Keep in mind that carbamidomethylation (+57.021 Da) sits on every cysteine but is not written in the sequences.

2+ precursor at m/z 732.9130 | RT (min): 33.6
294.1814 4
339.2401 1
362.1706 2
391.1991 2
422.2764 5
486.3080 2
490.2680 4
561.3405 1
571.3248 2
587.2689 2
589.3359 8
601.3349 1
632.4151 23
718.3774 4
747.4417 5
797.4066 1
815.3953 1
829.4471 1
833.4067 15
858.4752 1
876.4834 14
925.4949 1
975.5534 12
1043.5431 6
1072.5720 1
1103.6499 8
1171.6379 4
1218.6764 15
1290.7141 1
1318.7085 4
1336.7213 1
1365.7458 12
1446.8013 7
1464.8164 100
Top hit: VFDKVEDPIKFK (confidence 0.99)
Chemical formula: C70H109N15O19
Monoisotopic mass: 1463.8024 Da
Precursor mass error: +6.2 ppm
Bond coverage: 10 of 11
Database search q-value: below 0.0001
Measured neutral mass: 1463.811 Da
Stretches of unproven order: P8-I9
Peak identities: 294.1814 y2 +FK, 422.2764 y3 +K, 632.4151 y5 +PI, 747.4417 y6 +D, 876.4834 y7 +E, 975.5534 y8 +V, 1103.6499 y9 +K, 1218.6764 y10 +D, 1365.7458 y11 +F, 362.1706 b3 +VFD, 490.2680 b4 +K, 589.3359 b5 +V, 718.3774 b6 +E, 833.4067 b7 +D, 1043.5431 b9 +PI, 1171.6379 b10 +K, 1318.7085 b11 +F, 858.4752 y7-H2O, 571.3248 b5-H2O, 815.3953 b7-H2O, 561.3405 a5, 1290.7141 a11, 1464.8164 precursor, 339.2401 int PIK, 391.1991 int FDK, 486.3080 int PIKF

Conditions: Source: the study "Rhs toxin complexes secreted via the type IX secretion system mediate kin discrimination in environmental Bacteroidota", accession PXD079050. The sample originates from Chryseobacterium nematophagum. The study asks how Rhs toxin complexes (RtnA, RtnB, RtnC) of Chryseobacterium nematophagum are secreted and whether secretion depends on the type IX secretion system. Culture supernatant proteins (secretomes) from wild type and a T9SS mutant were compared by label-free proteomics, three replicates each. Proteins were digested with trypsin. Acquired on timsTOF HT.